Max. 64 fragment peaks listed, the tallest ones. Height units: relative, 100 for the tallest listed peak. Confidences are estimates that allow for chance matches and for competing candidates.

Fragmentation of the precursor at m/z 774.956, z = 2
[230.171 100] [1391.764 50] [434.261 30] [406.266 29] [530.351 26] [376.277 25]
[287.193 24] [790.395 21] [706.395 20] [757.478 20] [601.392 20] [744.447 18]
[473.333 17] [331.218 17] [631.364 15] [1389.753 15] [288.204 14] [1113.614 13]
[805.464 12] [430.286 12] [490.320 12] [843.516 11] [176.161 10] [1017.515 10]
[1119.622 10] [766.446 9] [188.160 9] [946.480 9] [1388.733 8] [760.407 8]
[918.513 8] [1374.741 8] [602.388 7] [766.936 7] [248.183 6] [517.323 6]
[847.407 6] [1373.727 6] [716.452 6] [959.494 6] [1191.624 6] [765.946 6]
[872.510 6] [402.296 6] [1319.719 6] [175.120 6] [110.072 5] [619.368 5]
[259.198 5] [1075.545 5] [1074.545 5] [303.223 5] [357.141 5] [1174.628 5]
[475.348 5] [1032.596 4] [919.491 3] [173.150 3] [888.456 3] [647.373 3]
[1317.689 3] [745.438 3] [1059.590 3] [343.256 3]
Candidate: [+229.1629]-TVSNLVSENK[+229.1629] - very strong
Modified residues: a TMT 6/10/11-plex tag on the N-terminus and a TMT 6/10/11-plex tag on K10; Backbone bonds with an ion: 9 of 9; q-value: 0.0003; Taxon: Homo sapiens; Residues the ladder does not order: none
Labelled peaks:
230.171 → tag ion
303.223 → a1+
331.218 → b1+
376.277 → y1+
402.296 → a2+
430.286 → b2+
490.320 → y2+
517.323 → b3+
619.368 → y3+
631.364 → b4+
706.395 → y4+
716.452 → a5+
744.447 → b5+
765.946 → parent-H2O++
766.446 → parent-NH3++
805.464 → y5+
843.516 → b6+
1032.596 → y7+
1059.590 → b8+
1119.622 → y8+

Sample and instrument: This sample is of Homo sapiens origin. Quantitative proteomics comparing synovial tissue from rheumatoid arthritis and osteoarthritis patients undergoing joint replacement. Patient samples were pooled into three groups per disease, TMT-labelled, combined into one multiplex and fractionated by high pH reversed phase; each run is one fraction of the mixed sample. Sample conditions: run type: fraction series; material: synovial tissue; mixed groups: rheumatoid arthritis pools and osteoarthritis pools; extract: high pH reversed-phase peptide fraction. enzyme=trypsin. Instrument: Q Exactive, HCD.